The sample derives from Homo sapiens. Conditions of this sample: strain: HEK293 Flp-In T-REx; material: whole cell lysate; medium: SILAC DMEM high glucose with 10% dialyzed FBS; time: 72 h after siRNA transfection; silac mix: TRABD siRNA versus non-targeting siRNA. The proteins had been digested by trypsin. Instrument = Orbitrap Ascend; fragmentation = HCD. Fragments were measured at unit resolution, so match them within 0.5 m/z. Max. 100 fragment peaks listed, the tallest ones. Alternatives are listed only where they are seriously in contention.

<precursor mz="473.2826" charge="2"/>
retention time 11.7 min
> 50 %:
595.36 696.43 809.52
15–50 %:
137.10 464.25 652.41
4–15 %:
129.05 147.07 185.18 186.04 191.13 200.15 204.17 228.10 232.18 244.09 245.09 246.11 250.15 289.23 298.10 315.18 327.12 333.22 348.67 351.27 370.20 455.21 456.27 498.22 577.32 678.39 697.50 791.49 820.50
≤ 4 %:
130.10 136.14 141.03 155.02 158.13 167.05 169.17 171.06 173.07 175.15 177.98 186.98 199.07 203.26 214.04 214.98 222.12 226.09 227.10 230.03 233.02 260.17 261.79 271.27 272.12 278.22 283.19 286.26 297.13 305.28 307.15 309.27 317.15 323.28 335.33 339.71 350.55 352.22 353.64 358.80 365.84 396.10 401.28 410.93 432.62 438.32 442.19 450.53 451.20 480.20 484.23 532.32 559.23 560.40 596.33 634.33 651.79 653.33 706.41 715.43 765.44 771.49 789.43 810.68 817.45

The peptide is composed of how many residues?
It contains 8 residues.

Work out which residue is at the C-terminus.
It is arginine (R).

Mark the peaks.
y1 +R[+10.0083]: 185.18
y3 +GQ: 370.20
y4 +Q: 498.22
y5 +P: 595.36
y5++: 298.10
y6 +T: 696.43
y7 +L: 809.52
b2 +K[+8.0142]L: 250.15
b3 +T: 351.27
y5-H2O: 577.32
y6-H2O: 678.39
y7-H2O: 791.49
b2-H2O: 232.18
b3-H2O: 333.22
a3: 323.28
precursor-H2O++: 464.25
y5 iso1: 596.33
y6 iso1: 697.50
y7 iso1: 810.68

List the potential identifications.
K[+8.0142]LTPQGQR[+10.0083] (secure)

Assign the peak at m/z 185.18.
m/z 185.18: y1, the last residue (R), charge 1+.